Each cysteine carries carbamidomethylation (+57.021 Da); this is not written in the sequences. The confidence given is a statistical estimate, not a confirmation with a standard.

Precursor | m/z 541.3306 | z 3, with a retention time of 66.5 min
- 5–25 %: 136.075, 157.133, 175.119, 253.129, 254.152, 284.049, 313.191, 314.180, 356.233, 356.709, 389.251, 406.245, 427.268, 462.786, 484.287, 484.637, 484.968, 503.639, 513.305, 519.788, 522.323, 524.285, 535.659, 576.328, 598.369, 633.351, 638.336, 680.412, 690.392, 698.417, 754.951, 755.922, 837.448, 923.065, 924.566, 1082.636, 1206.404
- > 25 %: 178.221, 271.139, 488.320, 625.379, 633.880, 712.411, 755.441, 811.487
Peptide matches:
1) LK(gg)ALGTLVSHVTLR | 99%
Formula: C72H128N22O20
Calculated mass: 1620.9675 Da
Share of listed intensity explained: 60%
Backbone bonds with an ion: 12 of 13
Source protein: Stalled ribosome sensor GCN1 (GCN1, Q92616)
Organism: Homo sapiens
Measured neutral mass: 1620.970 Da
Order taken from the database: T12-L13
Fragment ions: 175.119 = y1; 389.251 = y3; 488.320 = y4; 625.379 = y5; 313.191 = y5^2+; 712.411 = y6; 356.709 = y6^2+; 811.487 = y7; 406.245 = y7^2+; 924.566 = y8; 462.786 = y8^2+; 513.305 = y9^2+; 1082.636 = y10; 598.369 = y11^2+; 633.880 = y12^2+; 754.951 = y13^2+; 503.639 = y13^3+; 356.233 = b2; 427.268 = b3; 698.417 = b6; 680.412 = b6-H2O; 535.659 = prec-NH3^3+; 314.180 = internal-K(gg)A; 484.287 = internal-K(gg)ALG

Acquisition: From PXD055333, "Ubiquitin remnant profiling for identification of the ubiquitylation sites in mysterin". Species of origin: Homo sapiens. Conditions of this sample: strain: HEK293T; material: cells; extract: K-ε-GG ubiquitin remnant peptide enrichment. Proteolytic enzyme: trypsin. Spectra were recorded on Orbitrap Fusion Lumos using HCD fragmentation.